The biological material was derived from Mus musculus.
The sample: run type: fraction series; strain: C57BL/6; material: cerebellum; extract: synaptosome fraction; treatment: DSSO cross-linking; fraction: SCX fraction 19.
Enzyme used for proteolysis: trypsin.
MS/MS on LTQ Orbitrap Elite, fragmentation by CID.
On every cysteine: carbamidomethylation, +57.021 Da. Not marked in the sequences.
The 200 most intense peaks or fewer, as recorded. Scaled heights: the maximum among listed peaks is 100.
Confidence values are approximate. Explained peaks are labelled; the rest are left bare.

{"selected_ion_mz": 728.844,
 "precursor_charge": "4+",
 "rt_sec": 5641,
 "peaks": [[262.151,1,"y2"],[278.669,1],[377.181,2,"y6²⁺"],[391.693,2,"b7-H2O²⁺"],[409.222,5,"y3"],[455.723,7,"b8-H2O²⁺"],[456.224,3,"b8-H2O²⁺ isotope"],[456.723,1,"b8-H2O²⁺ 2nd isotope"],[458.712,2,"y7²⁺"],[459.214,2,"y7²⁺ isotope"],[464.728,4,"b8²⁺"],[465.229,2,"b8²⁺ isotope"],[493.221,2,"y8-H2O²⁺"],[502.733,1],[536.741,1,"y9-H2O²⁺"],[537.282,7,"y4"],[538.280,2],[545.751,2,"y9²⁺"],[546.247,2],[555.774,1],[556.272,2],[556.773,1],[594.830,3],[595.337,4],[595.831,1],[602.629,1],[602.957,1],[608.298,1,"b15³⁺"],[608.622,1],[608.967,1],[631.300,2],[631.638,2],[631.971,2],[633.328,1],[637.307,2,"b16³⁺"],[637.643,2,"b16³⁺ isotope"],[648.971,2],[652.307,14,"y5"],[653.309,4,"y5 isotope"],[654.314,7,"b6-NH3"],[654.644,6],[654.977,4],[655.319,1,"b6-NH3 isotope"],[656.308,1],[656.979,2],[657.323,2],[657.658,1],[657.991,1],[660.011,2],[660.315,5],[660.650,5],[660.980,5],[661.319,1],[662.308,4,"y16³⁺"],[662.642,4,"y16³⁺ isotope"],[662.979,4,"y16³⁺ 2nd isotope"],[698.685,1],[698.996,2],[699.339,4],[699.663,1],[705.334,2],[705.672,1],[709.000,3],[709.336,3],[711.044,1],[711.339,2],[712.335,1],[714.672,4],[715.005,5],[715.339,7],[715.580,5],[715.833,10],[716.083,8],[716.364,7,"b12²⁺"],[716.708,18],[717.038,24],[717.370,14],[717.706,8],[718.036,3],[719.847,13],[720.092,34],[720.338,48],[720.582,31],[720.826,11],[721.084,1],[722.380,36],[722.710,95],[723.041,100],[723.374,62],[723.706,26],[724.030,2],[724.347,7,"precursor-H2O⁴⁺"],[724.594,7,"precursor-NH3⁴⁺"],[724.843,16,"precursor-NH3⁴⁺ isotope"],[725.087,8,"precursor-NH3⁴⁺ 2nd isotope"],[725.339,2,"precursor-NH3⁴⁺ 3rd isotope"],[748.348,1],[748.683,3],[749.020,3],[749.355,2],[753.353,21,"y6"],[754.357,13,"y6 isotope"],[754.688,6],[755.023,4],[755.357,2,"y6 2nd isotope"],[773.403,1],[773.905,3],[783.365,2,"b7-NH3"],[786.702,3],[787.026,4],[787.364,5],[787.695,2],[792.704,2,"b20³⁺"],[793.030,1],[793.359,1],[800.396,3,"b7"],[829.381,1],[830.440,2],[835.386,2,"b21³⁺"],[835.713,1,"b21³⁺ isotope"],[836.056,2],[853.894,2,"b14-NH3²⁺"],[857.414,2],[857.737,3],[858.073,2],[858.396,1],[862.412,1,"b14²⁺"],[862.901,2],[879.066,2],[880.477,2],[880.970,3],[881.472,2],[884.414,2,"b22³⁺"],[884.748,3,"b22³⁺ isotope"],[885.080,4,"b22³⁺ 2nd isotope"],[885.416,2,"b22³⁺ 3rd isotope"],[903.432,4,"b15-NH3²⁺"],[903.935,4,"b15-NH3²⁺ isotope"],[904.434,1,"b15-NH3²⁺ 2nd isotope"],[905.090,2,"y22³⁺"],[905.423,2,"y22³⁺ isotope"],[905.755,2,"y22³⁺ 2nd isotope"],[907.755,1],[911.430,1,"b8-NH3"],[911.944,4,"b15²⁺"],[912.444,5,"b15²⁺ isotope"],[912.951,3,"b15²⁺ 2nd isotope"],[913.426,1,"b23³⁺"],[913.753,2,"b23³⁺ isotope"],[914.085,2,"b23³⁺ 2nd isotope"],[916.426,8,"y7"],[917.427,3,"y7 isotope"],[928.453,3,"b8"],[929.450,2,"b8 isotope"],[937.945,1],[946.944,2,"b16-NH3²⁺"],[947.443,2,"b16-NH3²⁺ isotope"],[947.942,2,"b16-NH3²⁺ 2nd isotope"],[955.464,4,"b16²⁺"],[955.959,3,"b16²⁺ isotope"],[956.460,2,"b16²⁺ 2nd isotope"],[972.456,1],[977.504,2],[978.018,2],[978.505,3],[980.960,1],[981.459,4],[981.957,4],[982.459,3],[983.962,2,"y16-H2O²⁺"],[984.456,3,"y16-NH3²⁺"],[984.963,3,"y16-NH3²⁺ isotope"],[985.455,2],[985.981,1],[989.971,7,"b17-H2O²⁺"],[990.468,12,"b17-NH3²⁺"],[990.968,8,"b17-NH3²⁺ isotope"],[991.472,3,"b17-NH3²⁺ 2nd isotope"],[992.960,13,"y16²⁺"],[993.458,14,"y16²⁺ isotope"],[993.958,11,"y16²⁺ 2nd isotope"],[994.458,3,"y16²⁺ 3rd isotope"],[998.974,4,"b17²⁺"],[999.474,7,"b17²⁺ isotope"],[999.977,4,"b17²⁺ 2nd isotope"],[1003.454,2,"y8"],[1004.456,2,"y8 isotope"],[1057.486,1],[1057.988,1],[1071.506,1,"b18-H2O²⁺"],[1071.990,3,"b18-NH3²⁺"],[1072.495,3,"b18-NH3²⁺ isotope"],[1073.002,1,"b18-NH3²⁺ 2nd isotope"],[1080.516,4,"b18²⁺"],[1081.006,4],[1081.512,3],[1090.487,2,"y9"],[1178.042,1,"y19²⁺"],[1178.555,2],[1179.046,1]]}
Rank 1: QASRDLEQPSYRYEVSSYTDQFSR
Posterior probability: 0.99
Close rivals: none close
Modified residues: none
Formula: C125H186N36O45
Theoretical neutral mass: 2911.3373 Da
Share of listed intensity explained: 33%
Backbone bonds with an ion: 15 of 23
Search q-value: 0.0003
Protein: Tight junction protein 1 (Tjp1, P39447)
Residues: 1049-1072
Taxon: Mus musculus
Order taken from the database: Q1-A2, S3-D5, L6-E7, P9-R12, Y13-E14